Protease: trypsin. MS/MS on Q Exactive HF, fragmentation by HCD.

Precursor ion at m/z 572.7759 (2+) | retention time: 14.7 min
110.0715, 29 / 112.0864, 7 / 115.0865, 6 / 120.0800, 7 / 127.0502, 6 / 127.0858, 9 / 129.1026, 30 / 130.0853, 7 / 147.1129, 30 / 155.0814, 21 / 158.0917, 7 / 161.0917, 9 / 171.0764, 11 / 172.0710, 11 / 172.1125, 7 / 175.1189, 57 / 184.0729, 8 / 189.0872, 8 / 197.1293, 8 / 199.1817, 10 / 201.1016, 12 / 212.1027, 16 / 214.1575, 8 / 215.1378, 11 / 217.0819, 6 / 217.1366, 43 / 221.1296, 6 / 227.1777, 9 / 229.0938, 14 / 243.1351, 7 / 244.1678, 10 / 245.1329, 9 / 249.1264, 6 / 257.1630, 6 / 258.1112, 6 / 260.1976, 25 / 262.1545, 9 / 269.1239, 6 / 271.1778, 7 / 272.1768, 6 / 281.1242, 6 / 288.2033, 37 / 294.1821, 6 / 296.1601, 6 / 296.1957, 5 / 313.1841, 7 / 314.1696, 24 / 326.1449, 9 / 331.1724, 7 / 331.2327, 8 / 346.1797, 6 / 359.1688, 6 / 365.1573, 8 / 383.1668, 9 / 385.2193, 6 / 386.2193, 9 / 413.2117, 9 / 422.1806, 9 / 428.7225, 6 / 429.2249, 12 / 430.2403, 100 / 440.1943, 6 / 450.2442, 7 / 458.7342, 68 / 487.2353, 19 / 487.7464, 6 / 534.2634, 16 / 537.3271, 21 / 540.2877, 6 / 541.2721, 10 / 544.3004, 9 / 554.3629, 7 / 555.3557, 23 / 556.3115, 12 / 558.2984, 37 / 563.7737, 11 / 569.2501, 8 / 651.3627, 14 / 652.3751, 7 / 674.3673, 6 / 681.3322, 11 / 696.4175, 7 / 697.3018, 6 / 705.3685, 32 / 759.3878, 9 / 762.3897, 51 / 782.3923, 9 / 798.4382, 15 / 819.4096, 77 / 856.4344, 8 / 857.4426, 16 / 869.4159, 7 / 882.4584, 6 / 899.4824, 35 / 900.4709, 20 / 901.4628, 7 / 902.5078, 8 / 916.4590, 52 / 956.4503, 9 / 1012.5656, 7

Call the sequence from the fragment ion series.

Neutral precursor mass: 1143.537 Da, from m/z 572.7759 at charge 2+.

y ions read from the C-terminal end; the starting point is water plus a proton (19.018):
y1 175.1189: +156.1011 = R
y2 262.1545: +87.0356 = S
y4 430.2403: +168.0858 = possibly A + P (order not shown)
y5 558.2984: +128.0581 = Q
y6 705.3685: +147.0701 = F
y7 762.3897: +57.0212 = G
y8 819.4096: +57.0199 = G
y9 916.4590: +97.0494 = P
From the last y ion to the whole peptide (MH+): 228.09 = possibly M + P, or N + N (order not shown)

Start at 1.007 (a proton) and follow the b series from the N-terminus:
b? 172.0710: +171.0637 = possibly G + N (order not shown)
b? 229.0938: +57.0228 = G
b? 326.1449: +97.0511 = P
b? 383.1668: +57.0219 = G
b? 440.1943: +57.0275 = G

Sequence with mass gaps: {171.0637}GPGGFQ{168.0858}SR.

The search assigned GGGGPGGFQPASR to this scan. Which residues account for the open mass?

GGG accounts for the 171.0637 gap (calc. 171.064).
PA accounts for the 168.0858 gap (calc. 168.090).
Calculated mass 1143.542 Da; observed 1143.537 Da.

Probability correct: 0.99
Marked peaks:
112.0864,immonium R-NH3
120.0800,immonium F
127.0858,int GP-CO
155.0814,int GP
158.0917,y1-NH3
172.0710,b3
175.1189,y1
212.1027,int GGP
229.0938,b4
262.1545,y2
269.1239,int GGGP
326.1449,b5
359.1688,int PGGF
365.1573,b6-H2O
383.1668,b6
413.2117,y4-NH3
422.1806,b7-H2O
430.2403,y4
440.1943,b7
458.7342,y9^2
540.2877,y5-H2O
541.2721,y5-NH3
558.2984,y5
563.7737,prec-H2O^2
569.2501,b8-H2O
697.3018,b9-H2O
705.3685,y6
762.3897,y7
819.4096,y8
916.4590,y9
956.4503,y10-NH3